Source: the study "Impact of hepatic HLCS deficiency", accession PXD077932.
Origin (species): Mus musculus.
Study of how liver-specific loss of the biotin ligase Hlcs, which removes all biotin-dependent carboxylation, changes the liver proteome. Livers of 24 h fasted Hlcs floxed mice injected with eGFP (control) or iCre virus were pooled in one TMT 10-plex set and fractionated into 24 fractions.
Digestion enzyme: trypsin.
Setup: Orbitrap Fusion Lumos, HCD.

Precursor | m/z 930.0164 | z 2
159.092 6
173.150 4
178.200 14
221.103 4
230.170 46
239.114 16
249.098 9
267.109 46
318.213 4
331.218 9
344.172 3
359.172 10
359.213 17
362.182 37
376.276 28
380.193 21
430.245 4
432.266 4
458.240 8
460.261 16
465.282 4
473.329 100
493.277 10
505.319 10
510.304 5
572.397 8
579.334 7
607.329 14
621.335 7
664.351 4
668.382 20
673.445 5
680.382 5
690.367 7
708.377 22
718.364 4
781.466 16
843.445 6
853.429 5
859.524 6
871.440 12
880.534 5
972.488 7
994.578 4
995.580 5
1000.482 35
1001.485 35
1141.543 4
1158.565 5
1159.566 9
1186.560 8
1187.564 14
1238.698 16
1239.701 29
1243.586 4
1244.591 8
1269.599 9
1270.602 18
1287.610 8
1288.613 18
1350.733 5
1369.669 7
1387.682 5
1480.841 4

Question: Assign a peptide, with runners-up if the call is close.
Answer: HELLQPFNVLYEK(+229.16)
Match probability: 0.99

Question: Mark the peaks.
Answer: 230.170 -> cleaved tag; 239.114 -> a2; 249.098 -> b2-H2O; 267.109 -> b2; 359.172 -> int(PFN); 362.182 -> b3-H2O; 376.276 -> y1; 380.193 -> b3; 458.240 -> int(PFNV); 465.282 -> a4; 493.277 -> b4; 505.319 -> y2; 621.335 -> b5; 668.382 -> y3; 781.466 -> y4; 880.534 -> y5; 994.578 -> y6; 1238.698 -> y8

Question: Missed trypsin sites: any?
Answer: No site was missed.